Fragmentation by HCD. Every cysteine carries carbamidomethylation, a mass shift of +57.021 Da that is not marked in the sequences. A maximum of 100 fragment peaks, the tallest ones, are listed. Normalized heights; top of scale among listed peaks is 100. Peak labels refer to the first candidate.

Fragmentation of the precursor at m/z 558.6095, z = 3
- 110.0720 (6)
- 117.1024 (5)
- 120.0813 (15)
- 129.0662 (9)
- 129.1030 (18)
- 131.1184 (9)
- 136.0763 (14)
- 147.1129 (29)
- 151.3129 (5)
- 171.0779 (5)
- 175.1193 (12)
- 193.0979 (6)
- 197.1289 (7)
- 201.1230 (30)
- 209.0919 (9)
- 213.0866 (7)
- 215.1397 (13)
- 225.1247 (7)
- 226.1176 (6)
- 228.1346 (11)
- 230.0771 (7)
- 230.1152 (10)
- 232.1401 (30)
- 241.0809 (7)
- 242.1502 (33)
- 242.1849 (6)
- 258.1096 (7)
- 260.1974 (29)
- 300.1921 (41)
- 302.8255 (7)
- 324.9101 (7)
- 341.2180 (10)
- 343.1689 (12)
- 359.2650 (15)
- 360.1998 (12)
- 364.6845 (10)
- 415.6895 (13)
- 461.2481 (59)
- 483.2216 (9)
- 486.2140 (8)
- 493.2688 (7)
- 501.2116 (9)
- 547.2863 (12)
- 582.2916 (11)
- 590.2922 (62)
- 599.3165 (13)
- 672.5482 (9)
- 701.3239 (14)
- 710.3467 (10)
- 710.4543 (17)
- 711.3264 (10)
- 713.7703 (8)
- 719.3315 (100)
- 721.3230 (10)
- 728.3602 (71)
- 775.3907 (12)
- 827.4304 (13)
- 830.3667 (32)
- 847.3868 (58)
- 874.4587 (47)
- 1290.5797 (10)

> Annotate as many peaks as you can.
719.3315 is y6 | 728.3602 is b6 | 590.2922 is y5 | 461.2481 is y4 | 847.3868 is y7 | 830.3667 is y7-NH3 | 232.1401 is y2 | 701.3239 is y6-H2O | 415.6895 is y7-NH3^2+ | 599.3165 is b5 | 827.4304 is b7 | 175.1193 is y1 | 343.1689 is y3-NH3 | 360.1998 is y3 | 582.2916 is b5-NH3 | 228.1346 is internal VQ | 230.1152 is internal TQ | 364.6845 is b6^2+ | 710.3467 is b6-H2O | 711.3264 is b6-NH3 | 258.1096 is internal QE | 242.1849 is internal KL | 226.1176 is b2-NH3

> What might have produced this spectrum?
  NKLDQEVQEETQGR (98%)

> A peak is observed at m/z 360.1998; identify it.
Identity of m/z 360.1998: y3 - the last 3 residues (QGR), charge 1+.

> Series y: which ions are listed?
y1, y2, y3, y4, y5, y6 and y7.